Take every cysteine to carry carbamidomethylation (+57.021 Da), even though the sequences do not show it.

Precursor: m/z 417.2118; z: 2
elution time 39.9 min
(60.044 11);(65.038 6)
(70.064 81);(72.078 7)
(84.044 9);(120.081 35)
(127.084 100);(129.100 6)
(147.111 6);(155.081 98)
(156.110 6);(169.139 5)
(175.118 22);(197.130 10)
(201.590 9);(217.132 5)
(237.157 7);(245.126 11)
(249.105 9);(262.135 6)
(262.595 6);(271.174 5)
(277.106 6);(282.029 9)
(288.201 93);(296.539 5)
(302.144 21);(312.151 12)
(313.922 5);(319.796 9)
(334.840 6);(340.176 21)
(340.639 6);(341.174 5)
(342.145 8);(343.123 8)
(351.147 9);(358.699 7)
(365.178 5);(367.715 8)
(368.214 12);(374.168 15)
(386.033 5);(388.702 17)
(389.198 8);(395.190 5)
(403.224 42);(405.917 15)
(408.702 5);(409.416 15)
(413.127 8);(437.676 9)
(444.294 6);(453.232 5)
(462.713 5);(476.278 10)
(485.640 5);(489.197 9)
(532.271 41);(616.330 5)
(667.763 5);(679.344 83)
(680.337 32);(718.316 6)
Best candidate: GPFEDIR
ID confidence: firm, 99%
Mods: none
Calculated monoisotopic mass: 832.4079 Da
Mass error: +1.4 ppm
Share of listed intensity explained: 67%
Bonds covered: 6 of 6
Precursor neutral mass: 832.409 Da
Explained peaks: 175.118 = y1; 288.201 = y2; 403.224 = y3; 532.271 = y4; 679.344 = y5; 340.176 = y5++; 388.702 = y6++; 155.081 = b2; 302.144 = b3; 271.174 = y2-NH3; 127.084 = a2; 408.702 = prec-NH3++; 217.132 = int PF-CO; 245.126 = int PF; 374.168 = int PFE; 489.197 = int PFED; 70.064 = immonium P; 84.044 = immonium E-H2O; 120.081 = immonium F

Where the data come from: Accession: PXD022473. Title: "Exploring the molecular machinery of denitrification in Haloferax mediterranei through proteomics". organism=Haloferax mediterranei ATCC 33500. Conditions of this sample: strain: R-4 (ATCC 33500); material: membrane fraction (detergent micelles); genotype: wild type; treatment: anaerobic with 50 mM nitrate (denitrifying); time: 6 days anaerobic incubation; medium: 20% salt water with 0.5% yeast extract; extract: Triton X-100 solubilised membrane proteins; method: reversed-phase peptide LC, positive ESI QTOF, Auto MS/MS. Enzyme used for proteolysis: trypsin. Fragmentation by CID.